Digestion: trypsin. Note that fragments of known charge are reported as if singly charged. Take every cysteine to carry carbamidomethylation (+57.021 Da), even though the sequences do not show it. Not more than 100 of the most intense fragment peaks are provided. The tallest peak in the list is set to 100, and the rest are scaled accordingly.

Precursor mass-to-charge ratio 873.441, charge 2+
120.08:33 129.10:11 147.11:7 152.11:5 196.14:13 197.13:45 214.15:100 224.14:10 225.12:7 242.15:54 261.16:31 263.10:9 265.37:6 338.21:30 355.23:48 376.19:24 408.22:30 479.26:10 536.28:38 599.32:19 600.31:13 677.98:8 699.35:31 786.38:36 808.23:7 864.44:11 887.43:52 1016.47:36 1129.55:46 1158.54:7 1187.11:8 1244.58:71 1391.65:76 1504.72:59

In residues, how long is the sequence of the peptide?
The peptide has 15 residues.

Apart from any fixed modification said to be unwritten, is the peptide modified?
None to report.

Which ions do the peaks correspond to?
147.11 [y1], 261.16 [y2], 408.22 [y3], 479.26 [y4], 536.28 [y5], 699.35 [y6], 786.38 [y7], 887.43 [y8], 1016.47 [y9], 1129.55 [y10], 1244.58 [y11], 1391.65 [y12], 1504.72 [y13], 242.15 [b2], 355.23 [b3], 129.10 [y1-H2O], 224.14 [b2-H2O], 225.12 [b2-NH3], 338.21 [b3-NH3], 599.32 [b5-H2O], 600.31 [b5-NH3], 214.15 [a2], 864.44 [prec-H2O(2+)], 263.10 [internal FD], 376.19 [internal LFD], 120.08 [immonium F]

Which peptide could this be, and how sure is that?
QLLFDLETSYGAFNK (confidence 0.99)

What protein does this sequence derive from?
Vacuolar protein sorting-associated protein 28 homolog (Vps28, A0A1V0JHV2, Spodoptera frugiperda), residues 191 to 205; the same sequence is also encoded elsewhere (other genes: 1).

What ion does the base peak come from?
The signal at m/z 214.15 corresponds to a2, namely the first 2 residues (QL), charge 1+, minus CO.

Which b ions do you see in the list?
b2 and b3.

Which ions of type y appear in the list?
y1, y2, y3, y4, y5, y6, y7, y8, y9, y10, y11, y12 and y13.